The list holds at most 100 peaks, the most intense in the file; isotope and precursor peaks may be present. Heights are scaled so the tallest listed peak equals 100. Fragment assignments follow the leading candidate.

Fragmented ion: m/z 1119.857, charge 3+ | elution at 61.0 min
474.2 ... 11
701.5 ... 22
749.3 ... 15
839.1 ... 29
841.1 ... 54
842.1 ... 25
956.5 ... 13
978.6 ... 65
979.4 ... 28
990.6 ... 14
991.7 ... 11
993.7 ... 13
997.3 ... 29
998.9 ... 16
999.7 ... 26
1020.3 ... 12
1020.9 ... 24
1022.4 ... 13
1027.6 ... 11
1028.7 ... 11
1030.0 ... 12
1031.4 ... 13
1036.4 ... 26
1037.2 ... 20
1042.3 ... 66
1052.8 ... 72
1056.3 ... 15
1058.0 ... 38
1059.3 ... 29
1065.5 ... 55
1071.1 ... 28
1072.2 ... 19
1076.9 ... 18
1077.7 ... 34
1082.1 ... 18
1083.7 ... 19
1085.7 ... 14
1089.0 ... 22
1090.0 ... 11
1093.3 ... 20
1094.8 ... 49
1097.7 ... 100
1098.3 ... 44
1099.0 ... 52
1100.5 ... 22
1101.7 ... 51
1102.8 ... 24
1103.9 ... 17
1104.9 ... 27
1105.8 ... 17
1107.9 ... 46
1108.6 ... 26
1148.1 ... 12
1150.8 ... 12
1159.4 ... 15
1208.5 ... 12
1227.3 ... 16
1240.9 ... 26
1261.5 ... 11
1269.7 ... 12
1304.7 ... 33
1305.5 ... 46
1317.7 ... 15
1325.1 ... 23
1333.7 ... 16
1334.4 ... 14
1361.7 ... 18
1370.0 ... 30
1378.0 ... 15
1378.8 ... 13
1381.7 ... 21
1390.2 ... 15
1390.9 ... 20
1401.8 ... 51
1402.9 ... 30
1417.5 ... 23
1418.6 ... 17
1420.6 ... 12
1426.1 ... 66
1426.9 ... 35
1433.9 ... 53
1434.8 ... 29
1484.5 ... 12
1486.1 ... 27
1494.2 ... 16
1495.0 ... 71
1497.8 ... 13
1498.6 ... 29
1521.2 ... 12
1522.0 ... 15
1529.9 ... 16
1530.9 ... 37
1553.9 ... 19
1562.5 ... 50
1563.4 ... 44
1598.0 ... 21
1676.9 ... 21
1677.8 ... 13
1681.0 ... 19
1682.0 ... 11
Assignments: 749.3 y6, 1681.0 y13, 978.6 y15++, 1333.7 y21++, 1390.2 y22++, 1426.1 y23++, 1494.2 y24++, 1529.9 y25++, 1058.0 y26+++, 993.7 b10, 1401.8 b13, 701.5 b13++, 1676.9 b15, 839.1 b15++, 1030.0 b18++, 1094.8 b19++, 1304.7 b22++, 1433.9 b24++, 1497.8 b25++, 1562.5 b26++, 474.2 y4-NH3, 1269.7 y20++ or b12-NH3, 1402.9 b13 M+1, 1677.8 b15 M+1, 1682.0 y13 M+1
Putative peptide: NALAHALQSSRHDC[+57.0215]DLLREQYEEEQESK with an M+1 precursor
How sure: 85%
PTMs: carbamidomethylation on C14
Elemental formula: C138H218N44O52S
Share of listed intensity explained: 26%
Bond coverage: 15 of 27
Source protein: Myosin-2 (Myh2, G3UW82)
Taxon: Mus musculus
Residues the ladder does not order: N1-A2, Q8-S10, R11-D13, C14-D15, L16-R18, Q20-E22, S27-K28

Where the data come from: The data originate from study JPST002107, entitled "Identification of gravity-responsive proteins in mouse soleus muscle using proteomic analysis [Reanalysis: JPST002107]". The sample originates from Mus musculus. Proteomic study of mouse soleus muscle under altered gravity (spaceflight, hypergravity and hindlimb unloading) to find gravity-responsive proteins linked to muscle and bone loss. Muscles from male C57BL/6J mice were analysed against matched controls, and soluble and insoluble protein fractions appear to have been measured separately. Digestion was done with trypsin. The spectra come from LTQ Orbitrap Elite, and fragmentation was by CID. The fragment scans are low resolution (about ±0.5 m/z).